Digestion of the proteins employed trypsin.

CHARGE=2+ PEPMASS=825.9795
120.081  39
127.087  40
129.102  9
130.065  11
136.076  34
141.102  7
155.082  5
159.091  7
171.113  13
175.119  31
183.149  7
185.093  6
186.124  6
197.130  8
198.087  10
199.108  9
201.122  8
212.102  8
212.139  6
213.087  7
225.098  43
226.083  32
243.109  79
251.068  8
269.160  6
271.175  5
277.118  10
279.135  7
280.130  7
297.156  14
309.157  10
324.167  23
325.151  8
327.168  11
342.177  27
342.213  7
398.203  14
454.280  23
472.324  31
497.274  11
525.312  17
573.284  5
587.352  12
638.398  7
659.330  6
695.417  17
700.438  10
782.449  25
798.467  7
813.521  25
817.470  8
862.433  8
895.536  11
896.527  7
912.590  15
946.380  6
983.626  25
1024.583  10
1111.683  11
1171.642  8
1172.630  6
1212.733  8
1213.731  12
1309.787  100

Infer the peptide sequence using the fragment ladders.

The precursor m/z of 825.9795 at charge 2+ translates to a neutral mass of 1649.944 Da.

y series, read from the C-terminus, beginning at water plus a proton (19.018):
y1 175.119: +156.101 = R
y(n) 472.324: +297.205 = an open gap
y(n) 587.352: +115.028 = perhaps D
y(n) 700.438: +113.086 = L/I
y(n) 813.521: +113.083 = L/I
y(n) 912.590: +99.069 = V
y(n) 983.626: +71.036 = A
y(n) 1111.683: +128.057 = Q
y(n) 1212.733: +101.050 = T
y(n) 1309.787: +97.054 = P
From the final y ion to the full peptide (MH+): 341.16 = an open gap

b ions read from the N-terminal end; the starting point is a proton (1.007):
b2 243.109: +242.102 = maybe N + Q; order not shown
b3 342.177: +99.068 = V

From these steps alone: [242.102 Da]VPTQAVLL[115.028 Da][297.205 Da]R. I and L are not distinguished.

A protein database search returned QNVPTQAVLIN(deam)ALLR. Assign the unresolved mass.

QN weighs 242.102, for the gap of 242.102.
N(deam) weighs 115.027, for the gap of 115.028.
ALL weighs 297.205, for the gap of 297.205.
The whole peptide comes to 1649.946 Da, against 1649.944 measured.

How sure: confident, 99%
Fragment annotation: internal-AV at 171.11, y1 at 175.12, internal-VP at 197.13, internal-PT at 199.11, b2-H2O at 225.10, b2-NH3 at 226.08, b2 at 243.11, y2-NH3 at 271.18, internal-PTQ-H2O at 309.16, b3-H2O at 324.17, b3-NH3 at 325.15, internal-PTQ at 327.17, b3 at 342.18, internal-PTQA at 398.20, y4 at 472.32, internal-PTQAV at 497.27, y5 at 587.35, y6 at 700.44, y7 at 813.52, parent-NH3(2+) at 817.47, y8 at 912.59, y9 at 983.63, y10 at 1111.68, y11 at 1212.73, y11 iso1 at 1213.73, y12 at 1309.79